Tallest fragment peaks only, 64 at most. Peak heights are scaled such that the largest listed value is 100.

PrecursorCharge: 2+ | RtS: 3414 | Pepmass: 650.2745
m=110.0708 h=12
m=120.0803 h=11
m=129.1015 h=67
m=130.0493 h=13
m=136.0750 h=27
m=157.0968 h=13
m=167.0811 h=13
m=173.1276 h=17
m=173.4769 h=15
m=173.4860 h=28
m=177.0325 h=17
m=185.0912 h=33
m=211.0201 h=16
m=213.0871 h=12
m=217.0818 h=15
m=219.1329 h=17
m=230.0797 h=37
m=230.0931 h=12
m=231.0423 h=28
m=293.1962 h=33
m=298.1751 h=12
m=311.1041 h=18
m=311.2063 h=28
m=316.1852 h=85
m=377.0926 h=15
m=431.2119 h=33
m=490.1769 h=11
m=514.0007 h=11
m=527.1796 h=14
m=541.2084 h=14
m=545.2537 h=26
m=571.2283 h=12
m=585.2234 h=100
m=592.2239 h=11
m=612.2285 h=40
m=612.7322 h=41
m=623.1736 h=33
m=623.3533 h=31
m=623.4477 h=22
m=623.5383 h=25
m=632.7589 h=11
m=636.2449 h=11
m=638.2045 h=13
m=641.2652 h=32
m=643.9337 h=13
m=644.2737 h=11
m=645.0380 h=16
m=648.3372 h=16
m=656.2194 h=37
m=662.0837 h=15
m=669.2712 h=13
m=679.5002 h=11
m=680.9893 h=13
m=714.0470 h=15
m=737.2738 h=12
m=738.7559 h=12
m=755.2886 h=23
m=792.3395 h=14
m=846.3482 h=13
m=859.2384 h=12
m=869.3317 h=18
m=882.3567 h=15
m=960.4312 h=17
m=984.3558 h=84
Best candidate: YM(ox)TDEVNDPSL, probability 99%
Calculated monoisotopic mass: 1298.5336 Da
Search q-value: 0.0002
Protein: Cytochrome c oxidase subunit 2 (MT-CO2, P00403)
Position in protein: 85-95
Measured neutral mass: 1298.534 Da
Residues the ladder does not order: Y1-M2, T3-D4, S10-L11
Fragment matches: 316.1852 = y3 | 984.3558 = b8 | 656.2194 = b5 | 431.2119 = y4 | 641.2652 = precursor-H2O^2 | 136.0750 = immonium Y | 545.2537 = y5 | 755.2886 = b6 | 311.1041 = b2 | 869.3317 = b7 | 219.1329 = y2 | 527.1796 = b4 | 638.2045 = b5-H2O | 298.1751 = y3-H2O | 737.2738 = b6-H2O | 592.2239 = b5-CH4SO

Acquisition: Sample organism: Homo sapiens. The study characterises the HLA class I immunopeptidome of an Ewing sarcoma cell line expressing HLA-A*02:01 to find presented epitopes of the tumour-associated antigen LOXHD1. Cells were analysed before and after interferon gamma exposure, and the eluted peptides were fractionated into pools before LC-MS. The sample: run type: fraction series; strain: SK-N-MC expressing HLA-A*02:01; material: cells; health: Ewing sarcoma; treatment: interferon gamma; dose: 100 IU/mL; time: 24 h; extract: HLA class I peptides (bb7.2 immunoprecipitation); fraction: 6. Was there a digestion step? No, the peptides were measured without protease treatment. The instrument was Orbitrap Fusion, and the fragmentation method was HCD.